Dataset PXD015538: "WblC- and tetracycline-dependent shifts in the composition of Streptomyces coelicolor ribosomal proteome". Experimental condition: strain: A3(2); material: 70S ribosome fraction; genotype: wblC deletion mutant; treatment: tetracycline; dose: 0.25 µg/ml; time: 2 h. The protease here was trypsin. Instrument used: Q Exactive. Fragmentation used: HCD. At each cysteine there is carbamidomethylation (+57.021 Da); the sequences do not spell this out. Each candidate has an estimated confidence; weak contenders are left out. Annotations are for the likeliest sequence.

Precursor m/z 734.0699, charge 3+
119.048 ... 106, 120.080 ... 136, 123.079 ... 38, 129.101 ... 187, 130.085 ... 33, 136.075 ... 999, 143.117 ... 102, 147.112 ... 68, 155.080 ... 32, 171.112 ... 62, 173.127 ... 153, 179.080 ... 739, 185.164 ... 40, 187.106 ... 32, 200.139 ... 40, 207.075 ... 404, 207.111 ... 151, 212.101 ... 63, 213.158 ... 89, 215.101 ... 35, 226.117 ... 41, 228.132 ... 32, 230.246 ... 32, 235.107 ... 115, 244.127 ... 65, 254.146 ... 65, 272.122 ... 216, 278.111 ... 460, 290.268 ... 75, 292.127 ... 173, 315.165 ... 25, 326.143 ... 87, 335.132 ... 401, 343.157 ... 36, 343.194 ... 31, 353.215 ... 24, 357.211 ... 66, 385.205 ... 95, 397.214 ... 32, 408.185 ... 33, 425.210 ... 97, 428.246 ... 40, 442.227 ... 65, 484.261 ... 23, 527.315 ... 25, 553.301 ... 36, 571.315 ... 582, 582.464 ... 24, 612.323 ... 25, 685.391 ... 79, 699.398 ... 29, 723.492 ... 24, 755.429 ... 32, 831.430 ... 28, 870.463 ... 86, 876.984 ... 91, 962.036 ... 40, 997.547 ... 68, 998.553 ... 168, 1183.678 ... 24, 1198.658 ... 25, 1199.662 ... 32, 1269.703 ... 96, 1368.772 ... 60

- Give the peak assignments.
  y1	147.112
y6	571.315
y8	755.429
y9	870.463
y10	998.553
y12	1198.658
y13	1269.703
y14	1368.772
y18++	876.984
y20++	962.036
b1	207.075
b2	278.111
b3	335.132
y1-H2O	129.101
y1-NH3	130.085
y3-NH3	343.194
a1	179.080
int. GI-CO	143.117
int. PG	155.080
int. GI	171.112
int. VI-CO	185.164
int. DV-CO	187.106
int. PGG	212.101
int. VI	213.158
int. DV	215.101
int. GIG	228.132
int. KD	244.127
int. GDV	272.122
int. KDA	315.165
int. PGGN	326.143
int. GIGD	343.157
int. IGDV	385.205
int. PGGNV	425.210
int. KDAI	428.246
Imm-Y	136.075
y12 isotope	1199.662

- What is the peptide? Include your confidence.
  (+43.01)-YAGIGDVIVATVKDAIPGGNVK - 90%